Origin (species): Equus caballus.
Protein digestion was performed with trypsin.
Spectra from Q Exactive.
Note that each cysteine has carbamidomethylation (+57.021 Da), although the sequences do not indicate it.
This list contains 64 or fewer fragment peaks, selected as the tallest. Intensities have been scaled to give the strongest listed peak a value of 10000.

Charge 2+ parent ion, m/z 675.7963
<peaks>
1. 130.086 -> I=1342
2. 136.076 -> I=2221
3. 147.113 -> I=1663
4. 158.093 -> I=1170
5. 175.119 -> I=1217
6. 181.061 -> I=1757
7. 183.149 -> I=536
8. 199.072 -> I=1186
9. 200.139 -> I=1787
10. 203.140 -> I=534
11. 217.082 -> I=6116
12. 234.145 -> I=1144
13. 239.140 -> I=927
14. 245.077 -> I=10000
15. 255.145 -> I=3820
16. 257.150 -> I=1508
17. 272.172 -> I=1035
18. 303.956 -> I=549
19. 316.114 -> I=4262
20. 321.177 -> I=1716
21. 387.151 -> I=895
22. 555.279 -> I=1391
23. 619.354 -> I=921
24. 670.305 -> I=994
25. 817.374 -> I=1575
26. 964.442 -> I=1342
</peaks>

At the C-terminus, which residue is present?
Lysine [K].

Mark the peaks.
  147.113 y1
  234.145 y2
  321.177 y3
  555.279 y5
  670.305 y6
  817.374 y7
  964.442 y8
  245.077 b2
  316.114 b3
  387.151 b4
  130.086 y1-NH3
  217.082 a2

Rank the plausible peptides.
DEAAFFDSFSSK (prob. 99%)

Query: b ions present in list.
b2, b3 and b4.

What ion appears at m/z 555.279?
At m/z 555.279 the ion is y5, which denotes the last 5 residues (SFSSK), charge 1+.